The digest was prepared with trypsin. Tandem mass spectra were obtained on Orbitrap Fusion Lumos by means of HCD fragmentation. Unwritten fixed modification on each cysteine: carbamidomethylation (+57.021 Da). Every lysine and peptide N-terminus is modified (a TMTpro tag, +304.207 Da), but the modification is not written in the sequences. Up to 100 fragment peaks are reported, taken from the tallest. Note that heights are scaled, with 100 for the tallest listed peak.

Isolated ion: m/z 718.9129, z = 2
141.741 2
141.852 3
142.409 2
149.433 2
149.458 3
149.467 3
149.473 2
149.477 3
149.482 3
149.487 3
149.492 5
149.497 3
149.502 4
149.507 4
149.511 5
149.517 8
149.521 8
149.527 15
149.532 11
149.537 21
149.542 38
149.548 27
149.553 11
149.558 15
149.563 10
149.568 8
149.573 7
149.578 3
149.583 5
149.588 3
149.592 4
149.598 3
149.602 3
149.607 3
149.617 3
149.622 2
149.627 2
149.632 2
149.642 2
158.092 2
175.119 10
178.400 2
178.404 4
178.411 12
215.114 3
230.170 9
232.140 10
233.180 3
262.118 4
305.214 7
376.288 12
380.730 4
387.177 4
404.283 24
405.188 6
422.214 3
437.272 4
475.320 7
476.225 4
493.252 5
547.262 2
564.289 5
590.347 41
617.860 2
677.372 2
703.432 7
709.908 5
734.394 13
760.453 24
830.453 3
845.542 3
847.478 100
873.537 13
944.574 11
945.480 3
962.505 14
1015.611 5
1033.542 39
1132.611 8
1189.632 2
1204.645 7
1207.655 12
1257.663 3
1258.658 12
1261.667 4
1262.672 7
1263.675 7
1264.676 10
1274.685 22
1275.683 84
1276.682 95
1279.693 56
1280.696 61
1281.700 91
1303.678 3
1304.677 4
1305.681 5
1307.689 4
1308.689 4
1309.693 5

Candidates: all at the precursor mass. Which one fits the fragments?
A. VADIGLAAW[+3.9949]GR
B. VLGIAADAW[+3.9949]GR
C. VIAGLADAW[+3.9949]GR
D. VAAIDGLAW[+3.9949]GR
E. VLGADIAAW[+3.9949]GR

Select A (VADIGLAAW[+3.9949]GR). b and y ions matched to peaks: 18 for A, 8 for B, 8 for C, 10 for D and 12 for E.

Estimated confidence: 0.90
Identified fragments:
175.12 → y1
232.14 → y2
422.21 → y3
493.25 → y4
564.29 → y5
677.37 → y6
734.39 → y7
847.48 → y8
962.51 → y9
1033.54 → y10
404.28 → b1
475.32 → b2
590.35 → b3
703.43 → b4
760.45 → b5
873.54 → b6
944.57 → b7
1015.61 → b8
158.09 → y1-NH3
215.11 → y2-NH3
405.19 → y3-NH3
476.23 → y4-NH3
547.26 → y5-NH3
830.45 → y8-NH3
945.48 → y9-NH3
376.29 → a1
845.54 → a6
709.91 → precursor-H2O^2+
305.21 → whole tag